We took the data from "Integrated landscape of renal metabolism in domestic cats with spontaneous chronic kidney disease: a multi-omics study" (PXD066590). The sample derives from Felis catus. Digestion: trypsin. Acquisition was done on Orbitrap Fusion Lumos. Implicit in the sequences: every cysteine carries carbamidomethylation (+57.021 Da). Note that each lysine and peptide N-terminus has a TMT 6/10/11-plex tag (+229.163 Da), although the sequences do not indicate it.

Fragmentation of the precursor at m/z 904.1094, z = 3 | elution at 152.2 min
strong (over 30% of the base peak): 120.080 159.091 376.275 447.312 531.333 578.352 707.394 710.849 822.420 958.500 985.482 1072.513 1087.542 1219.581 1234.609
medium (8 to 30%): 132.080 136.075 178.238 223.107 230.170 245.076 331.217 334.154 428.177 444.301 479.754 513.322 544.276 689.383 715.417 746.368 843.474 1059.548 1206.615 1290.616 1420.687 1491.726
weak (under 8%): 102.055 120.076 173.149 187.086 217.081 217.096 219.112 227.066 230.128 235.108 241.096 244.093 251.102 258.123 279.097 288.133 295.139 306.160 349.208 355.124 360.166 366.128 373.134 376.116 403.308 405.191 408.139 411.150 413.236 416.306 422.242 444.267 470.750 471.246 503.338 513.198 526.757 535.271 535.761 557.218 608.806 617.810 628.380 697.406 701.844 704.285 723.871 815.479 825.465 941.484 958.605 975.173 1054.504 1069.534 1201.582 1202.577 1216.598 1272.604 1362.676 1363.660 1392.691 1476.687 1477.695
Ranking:
#1 TLSPSQDEFWAFSYDEMAK, 0.99
Elemental formula: C118[13C]8H182N24[15N]2O38S | Monoisotopic mass: 2709.3038 Da | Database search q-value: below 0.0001 | Protein: Lipase A, lysosomal acid type (LIPA, A0ABI7WC50) | Residues: 257-275 | Protein's organism: Felis catus | Order not shown by the fragments: none
Fragment annotation:
- 159.091: imm. W
- 1087.542: b8+
- 1234.609: b9+
- 531.333: b3+
- 376.275: y1+
- 447.312: y2+
- 822.420: y5+
- 120.080: imm. F
- 1072.513: y7+
- 578.352: y3+
- 707.394: y4+
- 958.500: b7+
- 985.482: y6+
- 1219.581: y8+
- 230.170: cleaved tag
- 843.474: b6+
- 1206.615: a9+
- 444.301: b2+
- 1290.616: y9+
- 715.417: b5+
- 245.076: internal DE
- 428.177: internal PSQD
- 136.075: imm. Y
- 1420.687: b10+
- 689.383: y4-H2O+
- 1059.548: a8+
- 331.217: b1+
- 1491.726: b11+
- 513.322: b3-H2O+
- 223.107: internal SY-CO
- 334.154: internal FW
- 1392.691: a10+
- 258.123: internal WA
- 366.128: internal SYD
- 503.338: a3+
- 697.406: b5-H2O+
- 235.108: internal FS
- 1054.504: y7-H2O+
- 815.479: a6+
- 557.218: internal PSQDE
- 251.102: internal SY
- 279.097: internal YD
- 1216.598: b9-H2O+
- 825.465: b6-H2O+
- 244.093: internal QD
- 408.139: internal YDE
- 405.191: internal FWA
- 1477.695: y10+ isotope
- 230.128: internal WA-CO
- 1476.687: y10+
- 219.112: internal AF
- 306.160: internal FW-CO
- 704.285: internal PSQDEF
- 416.306: a2+
- 373.134: internal QDE
- 102.055: imm. E
- 376.116: internal DEM
- 513.198: internal FSYD
- 217.081: internal DE-CO
- 1272.604: y9-H2O+
- 1201.582: y8-H2O+
- 355.124: internal QDE-H2O
- 217.096: internal FS-H2O
- 628.380: b4+
- 227.066: internal DE-H2O
- 1069.534: b8-H2O+